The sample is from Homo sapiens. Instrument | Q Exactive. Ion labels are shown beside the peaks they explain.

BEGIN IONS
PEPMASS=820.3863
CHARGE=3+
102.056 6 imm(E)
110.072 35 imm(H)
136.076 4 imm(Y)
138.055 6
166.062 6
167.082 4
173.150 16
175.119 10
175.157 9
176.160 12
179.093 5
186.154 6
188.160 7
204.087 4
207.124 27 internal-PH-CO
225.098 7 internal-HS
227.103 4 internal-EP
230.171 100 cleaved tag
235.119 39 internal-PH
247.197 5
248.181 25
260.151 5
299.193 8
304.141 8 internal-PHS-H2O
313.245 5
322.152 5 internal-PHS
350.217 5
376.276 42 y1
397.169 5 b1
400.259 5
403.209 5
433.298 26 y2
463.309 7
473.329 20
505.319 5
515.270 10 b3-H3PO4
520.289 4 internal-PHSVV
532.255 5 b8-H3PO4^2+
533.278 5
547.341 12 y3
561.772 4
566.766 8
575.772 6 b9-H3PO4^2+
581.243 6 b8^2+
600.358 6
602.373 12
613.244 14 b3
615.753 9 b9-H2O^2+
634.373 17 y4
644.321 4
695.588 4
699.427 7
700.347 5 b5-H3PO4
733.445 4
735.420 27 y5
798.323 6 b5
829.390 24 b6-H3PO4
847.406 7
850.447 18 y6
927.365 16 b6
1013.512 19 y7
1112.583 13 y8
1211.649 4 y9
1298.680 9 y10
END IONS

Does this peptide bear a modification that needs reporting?
Yes, namely a TMT 6/10/11-plex tag on the N-terminus, phosphorylation on S1 and a TMT 6/10/11-plex tag on K18.

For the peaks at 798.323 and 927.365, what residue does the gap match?
Subtraction gives 129.042, which matches the residue mass of glutamate (E) (129.043).

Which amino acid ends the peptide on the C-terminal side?
Lysine, K.

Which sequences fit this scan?
(tmt)-S(ph)TDGQEPHSVVYDTSNGK(tmt) (good)